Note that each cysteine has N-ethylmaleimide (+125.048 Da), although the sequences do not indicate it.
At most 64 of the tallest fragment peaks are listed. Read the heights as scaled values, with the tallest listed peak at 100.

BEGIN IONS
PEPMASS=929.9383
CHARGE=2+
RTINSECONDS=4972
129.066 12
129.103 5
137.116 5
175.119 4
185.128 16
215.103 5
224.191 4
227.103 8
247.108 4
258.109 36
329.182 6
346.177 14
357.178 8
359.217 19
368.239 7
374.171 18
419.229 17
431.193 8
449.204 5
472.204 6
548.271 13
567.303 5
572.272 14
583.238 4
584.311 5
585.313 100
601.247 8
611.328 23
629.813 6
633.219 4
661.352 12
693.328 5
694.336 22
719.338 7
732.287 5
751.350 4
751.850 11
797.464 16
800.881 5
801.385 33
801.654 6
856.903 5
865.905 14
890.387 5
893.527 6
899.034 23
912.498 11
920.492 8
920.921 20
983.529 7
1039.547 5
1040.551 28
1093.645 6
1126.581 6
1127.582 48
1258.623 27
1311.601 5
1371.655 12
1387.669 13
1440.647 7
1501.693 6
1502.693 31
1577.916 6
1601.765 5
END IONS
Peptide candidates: {"GAEVDEMSGADK[Label:13C(6)15N(2)]LESFR[Label:13C(6)15N(4)]": "99%"}
Modified residues: a heavy SILAC label on K12 and a heavy SILAC label on R17; Monoisotopic mass: 1857.8534 Da; Precursor error: +4.7 ppm; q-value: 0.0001; Protein match: Xaa-Pro aminopeptidase ApepP (ApepP, Q9VJG0); Position in protein: 347-363; Protein's organism: Drosophila melanogaster; Residues whose order the peaks leave open: G1-A2, S15-F16
Fragment assignments:
- 1127.582: y10
- 258.109: b3
- 801.385: y14++
- 1502.693: y13
- 1040.551: y9
- 1258.623: y11
- 694.336: y12++
- 920.921: precursor-H2O++
- 419.229: y3
- 185.128: y1
- 797.464: y6
- 865.905: y15++
- 548.271: y4
- 1387.669: y12
- 129.066: b2
- 661.352: y5
- 912.498: y7
- 751.850: y13++
- 357.178: b4
- 601.247: b6
- 1440.647: b14
- 983.529: y8
- 329.182: a4
- 629.813: y11++
- 472.204: b5
- 732.287: b7
- 1311.601: b13
- 215.103: int. VD
- 1601.765: y14
- 856.903: y15-H2O++
- 583.238: b6-H2O

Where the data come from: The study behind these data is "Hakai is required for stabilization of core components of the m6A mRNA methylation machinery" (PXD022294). Organism(s): Drosophila melanogaster. The digestion used trypsin. Spectra were recorded on Q Exactive Plus using HCD fragmentation.